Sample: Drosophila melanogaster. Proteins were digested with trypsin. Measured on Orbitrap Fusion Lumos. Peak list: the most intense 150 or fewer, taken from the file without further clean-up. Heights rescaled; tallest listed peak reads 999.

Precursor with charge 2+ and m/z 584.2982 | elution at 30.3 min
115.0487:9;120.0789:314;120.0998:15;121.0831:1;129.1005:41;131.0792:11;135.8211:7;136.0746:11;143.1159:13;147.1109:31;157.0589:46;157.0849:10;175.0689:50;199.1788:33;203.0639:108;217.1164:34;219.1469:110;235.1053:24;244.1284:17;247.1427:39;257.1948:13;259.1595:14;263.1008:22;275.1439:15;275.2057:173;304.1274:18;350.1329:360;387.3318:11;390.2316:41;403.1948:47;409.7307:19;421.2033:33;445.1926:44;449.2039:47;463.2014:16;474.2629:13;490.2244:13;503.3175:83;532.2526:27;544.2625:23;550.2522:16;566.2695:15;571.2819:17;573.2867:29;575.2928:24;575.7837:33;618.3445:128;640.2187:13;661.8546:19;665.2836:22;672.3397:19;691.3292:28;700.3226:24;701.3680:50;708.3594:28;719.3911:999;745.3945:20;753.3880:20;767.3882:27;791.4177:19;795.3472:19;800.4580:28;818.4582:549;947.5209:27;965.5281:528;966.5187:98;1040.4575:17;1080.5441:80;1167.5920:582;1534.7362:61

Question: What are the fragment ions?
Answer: 147.1109 y1, 275.2057 y2, 390.2316 y3, 503.3175 y4, 618.3445 y5, 719.3911 y6, 818.4582 y7, 409.7307 y7²⁺, 965.5281 y8, 1080.5441 y9, 203.0639 b2, 350.1329 b3, 449.2039 b4, 550.2522 b5, 665.2836 b6, 129.1005 y1-H2O, 257.1948 y2-H2O, 701.3680 y6-H2O, 800.4580 y7-H2O, 947.5209 y8-H2O, 474.2629 y8-H2O²⁺, 175.0689 a2, 421.2033 a4, 575.2928 precursor-H2O²⁺, 575.7837 precursor-NH3²⁺, 219.1469 int(FV-CO), 235.1053 int(DF-CO), 244.1284 int(DK), 247.1427 int(FV), 263.1008 int(DF), 445.1926 int(TDLD), 120.0789 immonium F, 121.0831 immonium F isotope

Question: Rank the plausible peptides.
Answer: SDFVTDLDKK, near certain